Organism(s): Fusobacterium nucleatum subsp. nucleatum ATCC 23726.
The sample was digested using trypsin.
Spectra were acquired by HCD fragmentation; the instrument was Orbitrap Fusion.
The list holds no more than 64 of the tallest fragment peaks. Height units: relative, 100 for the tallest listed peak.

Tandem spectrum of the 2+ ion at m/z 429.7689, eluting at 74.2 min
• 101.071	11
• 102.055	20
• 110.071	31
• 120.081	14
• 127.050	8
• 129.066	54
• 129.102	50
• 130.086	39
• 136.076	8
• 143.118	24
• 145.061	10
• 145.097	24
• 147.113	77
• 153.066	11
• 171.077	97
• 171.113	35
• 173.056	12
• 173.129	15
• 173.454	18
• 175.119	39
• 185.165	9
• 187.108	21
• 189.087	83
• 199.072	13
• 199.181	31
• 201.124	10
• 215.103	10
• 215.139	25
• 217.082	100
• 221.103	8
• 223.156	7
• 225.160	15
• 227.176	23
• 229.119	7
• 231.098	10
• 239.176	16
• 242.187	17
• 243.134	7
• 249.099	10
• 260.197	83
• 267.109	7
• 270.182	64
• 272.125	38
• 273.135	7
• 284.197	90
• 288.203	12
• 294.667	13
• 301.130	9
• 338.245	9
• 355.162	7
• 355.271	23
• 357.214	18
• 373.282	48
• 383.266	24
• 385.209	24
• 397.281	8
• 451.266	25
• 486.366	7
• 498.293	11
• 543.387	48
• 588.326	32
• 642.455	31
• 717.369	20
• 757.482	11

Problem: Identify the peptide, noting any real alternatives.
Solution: TDVGILLK
Est. probability: 0.99

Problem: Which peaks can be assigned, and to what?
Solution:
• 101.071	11 ?
• 102.055	20 ?
• 110.071	31 ?
• 120.081	14 ?
• 127.050	8 ?
• 129.066	54 ?
• 129.102	50 y1-H2O
• 130.086	39 y1-NH3
• 136.076	8 ?
• 143.118	24 ?
• 145.061	10 ?
• 145.097	24 ?
• 147.113	77 y1
• 153.066	11 ?
• 171.077	97 ?
• 171.113	35 ?
• 173.056	12 ?
• 173.129	15 ?
• 173.454	18 ?
• 175.119	39 ?
• 185.165	9 ?
• 187.108	21 ?
• 189.087	83 a2
• 199.072	13 b2-H2O
• 199.181	31 ?
• 201.124	10 ?
• 215.103	10 ?
• 215.139	25 ?
• 217.082	100 b2
• 221.103	8 ?
• 223.156	7 ?
• 225.160	15 ?
• 227.176	23 ?
• 229.119	7 ?
• 231.098	10 ?
• 239.176	16 ?
• 242.187	17 y2-H2O
• 243.134	7 ?
• 249.099	10 ?
• 260.197	83 y2
• 267.109	7 ?
• 270.182	64 internal VGI
• 272.125	38 internal DVG
• 273.135	7 ?
• 284.197	90 internal GIL
• 288.203	12 ?
• 294.667	13 ?
• 301.130	9 ?
• 338.245	9 ?
• 355.162	7 b4-H2O
• 355.271	23 y3-H2O
• 357.214	18 ?
• 373.282	48 y3
• 383.266	24 internal VGIL
• 385.209	24 internal DVGI
• 397.281	8 internal GILL
• 451.266	25 ?
• 486.366	7 y4
• 498.293	11 ?
• 543.387	48 y5
• 588.326	32 ?
• 642.455	31 y6
• 717.369	20 ?
• 757.482	11 y7

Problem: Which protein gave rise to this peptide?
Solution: Beta-eliminating lyase (tnaA, D5RF17), residues 353 to 360.

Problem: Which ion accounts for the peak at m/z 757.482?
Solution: The m/z 757.482 peak is y7, meaning the last 7 residues (DVGILLK), charge 1+.